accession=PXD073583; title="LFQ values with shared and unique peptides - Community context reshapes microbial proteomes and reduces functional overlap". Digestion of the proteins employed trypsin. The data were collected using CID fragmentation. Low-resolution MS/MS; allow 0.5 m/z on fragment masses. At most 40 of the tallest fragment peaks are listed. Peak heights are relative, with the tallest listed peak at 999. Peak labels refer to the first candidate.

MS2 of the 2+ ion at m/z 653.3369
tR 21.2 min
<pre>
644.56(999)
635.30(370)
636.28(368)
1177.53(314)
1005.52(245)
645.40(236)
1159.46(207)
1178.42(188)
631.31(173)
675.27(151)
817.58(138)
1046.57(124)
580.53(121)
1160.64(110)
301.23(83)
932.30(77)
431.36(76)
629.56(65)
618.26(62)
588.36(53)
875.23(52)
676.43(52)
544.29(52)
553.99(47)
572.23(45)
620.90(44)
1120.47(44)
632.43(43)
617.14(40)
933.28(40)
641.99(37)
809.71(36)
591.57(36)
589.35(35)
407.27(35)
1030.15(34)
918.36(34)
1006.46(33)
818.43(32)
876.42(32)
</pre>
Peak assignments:
431.36	y4
544.29	y5 +L
631.31	y6 +S
817.58	y8 +GE
918.36	y9 +T
1005.52	y10 +S
1120.47	y11 +D
1177.53	y12 +G
301.23	b3 +KGD
675.27	b7
875.23	b9 +SL
932.30	b10 +G
1046.57	b11 +N
1159.46	b12 +I
580.53	b12++ or y12-H2O++
644.56	precursor-H2O++
632.43	y6 13C
676.43	b7 13C
818.43	y8 13C
876.42	b9 13C
933.28	b10 13C
1006.46	y10 13C
1160.64	b12 13C
1178.42	y12 13C
Best hit: KGDSTGESLGNIK [99%]
Mods: none
Molecular formula: C53H92N16O22
Share of listed intensity explained: 69%
Cleavages seen: 11 of 12
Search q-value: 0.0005
From protein: Cornifin (SPRR) family protein (SAMN02745229_03474, A0A1M6D9B6)
Precursor neutral mass: 1304.659 Da
Order not fixed by the main ion series: G6-E7